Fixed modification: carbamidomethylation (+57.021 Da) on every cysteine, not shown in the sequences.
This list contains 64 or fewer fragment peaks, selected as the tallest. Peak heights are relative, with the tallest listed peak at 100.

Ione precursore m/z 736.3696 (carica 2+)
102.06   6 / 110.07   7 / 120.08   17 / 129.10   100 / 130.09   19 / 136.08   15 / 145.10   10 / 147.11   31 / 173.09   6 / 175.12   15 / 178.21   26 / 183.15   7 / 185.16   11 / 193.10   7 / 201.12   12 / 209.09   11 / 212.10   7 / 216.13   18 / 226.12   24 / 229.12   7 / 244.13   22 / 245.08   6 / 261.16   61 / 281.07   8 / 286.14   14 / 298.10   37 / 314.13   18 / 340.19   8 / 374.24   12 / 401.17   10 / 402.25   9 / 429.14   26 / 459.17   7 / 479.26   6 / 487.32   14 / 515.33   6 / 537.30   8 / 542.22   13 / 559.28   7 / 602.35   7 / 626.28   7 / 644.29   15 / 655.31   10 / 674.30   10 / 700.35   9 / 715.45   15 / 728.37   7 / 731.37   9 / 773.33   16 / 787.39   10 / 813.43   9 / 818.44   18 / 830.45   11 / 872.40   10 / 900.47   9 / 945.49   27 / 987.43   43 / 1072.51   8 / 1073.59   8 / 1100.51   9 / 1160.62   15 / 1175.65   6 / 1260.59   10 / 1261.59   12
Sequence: [Acetyl]-DGPSKDEVDLLNK (0.99)
Modified residues: acetylation on the N-terminus
Chemical formula: C62H102N16O25
Precursor neutral mass: 1470.725 Da
Residues whose order the peaks leave open: D1-P3, D6-V8
Matched peaks: 147.11 (y1); 261.16 (y2); 374.24 (y3); 487.32 (y4); 602.35 (y5); 945.49 (y8); 1073.59 (y9); 537.30 (y9^2); 1160.62 (y10); 129.10 (y1-H2O); 130.09 (y1-NH3); 244.13 (y2-NH3); 813.43 (y7-NH3); 459.17 (internal DEVD); 102.06 (E immonium)

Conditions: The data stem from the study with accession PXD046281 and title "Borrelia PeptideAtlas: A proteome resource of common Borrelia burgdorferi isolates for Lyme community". The sample comes from Borreliella burgdorferi.